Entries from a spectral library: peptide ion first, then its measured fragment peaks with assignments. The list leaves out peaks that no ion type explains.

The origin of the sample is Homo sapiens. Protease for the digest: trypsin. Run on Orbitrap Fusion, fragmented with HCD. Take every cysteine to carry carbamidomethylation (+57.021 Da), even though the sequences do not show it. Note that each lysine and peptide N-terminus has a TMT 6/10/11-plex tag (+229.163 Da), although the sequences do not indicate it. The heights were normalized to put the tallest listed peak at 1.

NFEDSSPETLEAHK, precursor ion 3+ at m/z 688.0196
909.411	1.000 [b6]
376.274	0.913 [y1]
513.333	0.746 [y2]
584.369	0.575 [y3]
735.349	0.555 [b4]
230.169	0.522 [intact tag]
257.170	0.510 [y2++]
713.412	0.460 [y4]
891.402	0.442 [b6-H2O]
227.102	0.407 [internal-PE]
822.382	0.399 [b5]
310.138	0.349 [internal-PET-H2O]
881.418	0.283 [a6]
328.150	0.235 [internal-PET]
620.323	0.183 [b3]
1135.505	0.182 [b8]
491.279	0.164 [b2]
292.688	0.161 [y3++]
199.107	0.154 [internal-PE-CO]
1218.543	0.153 [b9-H2O]
1236.558	0.145 [b9]
804.370	0.143 [b5-H2O]
826.497	0.140 [y5]
927.545	0.126 [y6]
348.203	0.124 [y4-H2O++]
187.144	0.121 [internal-TL-CO]
344.215	0.120 [b1]
215.138	0.110 [internal-TL]
695.408	0.101 [y4-H2O]
1153.648	0.081 [y8]
357.209	0.073 [y4++]
209.103	0.068 [internal-AH]
464.274	0.063 [y6++]
243.134	0.058 [internal-LE]
1107.508	0.054 [a8]
463.286	0.052 [a2]
413.755	0.047 [y5++]
338.145	0.046 [internal-EAH]
1056.575	0.046 [y7]
577.320	0.045 [y8++]
1478.672	0.045 [b11]
794.385	0.041 [a5]
1349.626	0.037 [b10]
185.092	0.035 [internal-SP]
181.108	0.032 [internal-AH-CO]
Match confidence: 0.99

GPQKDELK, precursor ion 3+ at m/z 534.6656
230.170	1.000 [intact tag]
376.274	0.358 [y1]
492.798	0.336 [b5++]
618.401	0.227 [y3]
287.190	0.210 [b1]
658.399	0.191 [y7++]
557.319	0.177 [b6++]
489.357	0.161 [y2]
733.432	0.138 [y4]
528.992	0.068 [prec-NH3+++]
259.196	0.067 [a1]
613.858	0.063 [b7++]
545.839	0.051 [y5++]
Match confidence: 0.99

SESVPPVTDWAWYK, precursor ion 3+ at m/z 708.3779
159.091	1.000 [Imm-W]
376.275	0.991 [y1]
632.343	0.967 [b4]
230.170	0.898 [intact tag]
539.337	0.553 [y2]
725.418	0.390 [y3]
533.276	0.370 [b3]
604.351	0.265 [a4]
1141.592	0.223 [b9]
510.255	0.202 [internal-PPVTD]
136.075	0.202 [Imm-Y]
796.448	0.188 [y4]
217.081	0.142 [internal-ES]
294.181	0.113 [internal-VPP]
446.246	0.083 [b2]
925.520	0.073 [b7]
Match confidence: 0.99

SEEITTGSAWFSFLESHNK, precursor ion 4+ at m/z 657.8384
575.285	1.000 [b3]
159.091	0.702 [Imm-W]
688.368	0.494 [b4]
490.317	0.391 [y2]
714.408	0.355 [y4]
120.080	0.280 [Imm-F]
230.170	0.257 [intact tag]
843.450	0.256 [y5]
669.353	0.246 [y9++]
376.274	0.243 [y1]
789.418	0.243 [b5]
595.817	0.242 [y8++]
627.376	0.219 [y3]
446.244	0.205 [b2]
547.291	0.187 [a3]
771.405	0.168 [b5-H2O]
956.534	0.163 [y6]
1190.623	0.157 [y8]
314.192	0.110 [y3++]
235.106	0.110 [internal-FS]
357.708	0.103 [y4++]
552.304	0.100 [y7++]
258.123	0.100 [internal-AW]
159.076	0.100 [internal-TG]
478.771	0.096 [y6++]
364.166	0.092 [internal-FSF-H2O]
762.394	0.082 [y10++]
207.112	0.082 [internal-FS-CO]
1034.520	0.069 [b8]
1337.702	0.068 [y9]
1105.558	0.067 [b9]
1103.598	0.066 [y7]
947.488	0.062 [b7]
382.173	0.055 [internal-FSF]
825.440	0.054 [y5-H2O]
422.229	0.052 [y5++]
348.193	0.052 [internal-SFL]
317.202	0.050 [b1]
753.882	0.047 [y10-NH3++]
413.222	0.045 [y5-H2O++]
Match confidence: 0.99

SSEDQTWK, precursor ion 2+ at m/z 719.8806
230.170	1.000 [intact tag]
648.303	0.493 [b4]
376.277	0.419 [y1]
776.362	0.214 [b5]
791.458	0.193 [y4]
562.357	0.179 [y2]
877.409	0.173 [b6]
663.404	0.133 [y3]
317.202	0.105 [b1]
710.869	0.093 [prec-H2O++]
404.234	0.079 [b2]
906.484	0.077 [y5]
533.281	0.077 [b3]
849.415	0.066 [a6]
774.438	0.064 [y4-NH3]
859.400	0.061 [b6-H2O]
1063.487	0.061 [b7]
748.363	0.060 [a5]
289.205	0.059 [a1]
1122.557	0.056 [y7]
505.281	0.053 [a3]
159.091	0.043 [Imm-W]
Match confidence: 0.99